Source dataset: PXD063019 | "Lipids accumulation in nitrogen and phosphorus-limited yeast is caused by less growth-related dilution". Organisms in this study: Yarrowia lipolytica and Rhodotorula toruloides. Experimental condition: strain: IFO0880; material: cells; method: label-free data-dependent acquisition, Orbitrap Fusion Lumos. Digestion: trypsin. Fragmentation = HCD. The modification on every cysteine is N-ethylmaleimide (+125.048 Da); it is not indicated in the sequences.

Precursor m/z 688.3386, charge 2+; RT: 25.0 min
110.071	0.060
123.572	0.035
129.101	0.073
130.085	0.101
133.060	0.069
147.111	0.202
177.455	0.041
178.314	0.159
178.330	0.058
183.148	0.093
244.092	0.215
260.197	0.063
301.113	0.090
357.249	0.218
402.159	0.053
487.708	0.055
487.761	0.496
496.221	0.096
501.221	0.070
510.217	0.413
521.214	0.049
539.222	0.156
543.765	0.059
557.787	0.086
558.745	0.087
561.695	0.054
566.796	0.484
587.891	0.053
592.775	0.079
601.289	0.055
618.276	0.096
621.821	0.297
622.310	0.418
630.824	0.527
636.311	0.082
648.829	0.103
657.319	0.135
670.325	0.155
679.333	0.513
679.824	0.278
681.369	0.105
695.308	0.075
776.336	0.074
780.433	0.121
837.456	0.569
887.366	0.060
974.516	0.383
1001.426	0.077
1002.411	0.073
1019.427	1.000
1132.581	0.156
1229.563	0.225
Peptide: DQGTHGVH[+15.9949]GNPLK [0.70]
Labelled peaks: 147.111 (y1); 260.197 (y2); 357.249 (y3); 681.369 (y6); 780.433 (y7); 837.456 (y8); 974.516 (y9); 487.761 (y9^2); 1132.581 (y11); 566.796 (y11^2); 630.824 (y12^2); 244.092 (b2); 301.113 (b3); 402.159 (b4); 539.222 (b5); 695.308 (b7); 1019.427 (b10); 510.217 (b10^2); 558.745 (b11^2); 1229.563 (b12); 129.101 (y1-18); 130.085 (y1-17); 557.787 (y11-18^2); 621.821 (y12-18^2); 622.310 (y12-17^2); 521.214 (b5-18); 887.366 (b9-18); 1001.426 (b10-18); 679.333 (parent-18^2); 679.824 (parent-17^2); 110.071 (imm(H))